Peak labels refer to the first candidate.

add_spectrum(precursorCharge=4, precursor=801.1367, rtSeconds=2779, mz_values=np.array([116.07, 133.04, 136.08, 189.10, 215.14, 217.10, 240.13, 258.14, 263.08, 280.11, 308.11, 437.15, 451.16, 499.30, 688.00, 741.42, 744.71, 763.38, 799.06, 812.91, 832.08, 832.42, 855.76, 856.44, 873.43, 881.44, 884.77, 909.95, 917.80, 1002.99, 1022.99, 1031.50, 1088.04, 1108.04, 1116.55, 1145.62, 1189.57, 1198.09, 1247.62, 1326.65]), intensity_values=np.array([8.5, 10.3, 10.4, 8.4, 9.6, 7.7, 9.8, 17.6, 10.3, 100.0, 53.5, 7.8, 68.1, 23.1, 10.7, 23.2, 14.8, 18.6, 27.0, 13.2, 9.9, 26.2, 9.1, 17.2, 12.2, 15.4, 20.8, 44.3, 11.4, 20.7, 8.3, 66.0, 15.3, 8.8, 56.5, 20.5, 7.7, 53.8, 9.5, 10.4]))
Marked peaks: 499.30 [y4], 741.42 [y6], 763.38 [y12++], 812.91 [y13++], 881.44 [y14++], 909.95 [y15++], 1002.99 [y16++], 1031.50 [y17++], 688.00 [y17+++], 1088.04 [y18++], 1116.55 [y19++], 744.71 [y19+++], 1198.09 [y20++], 799.06 [y20+++], 1247.62 [y21++], 832.08 [y21+++], 855.76 [y22+++], 1326.65 [y23++], 884.77 [y23+++], 917.80 [y24+++], 451.16 [b3], 1022.99 [y17-NH3++], 1108.04 [y19-NH3++], 1189.57 [y20-NH3++], 240.13 [int VSA-H2O], 258.14 [int VSA], 136.08 [imm. Y], 832.42 [y21+++ isotope]
Proposed peptides:
- C[+71.0371]FEVSAVYGLGWGHVFNHRDDLEPINR | moderate
Observed mass: 3200.518 Da

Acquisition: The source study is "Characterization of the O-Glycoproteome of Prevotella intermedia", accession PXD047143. Sample source (organism): Prevotella intermedia ATCC 25611 = DSM 20706. Conditions of this sample: strain: ATCC 25611. Proteins were cut into peptides with trypsin. Data acquired on Orbitrap Fusion Lumos.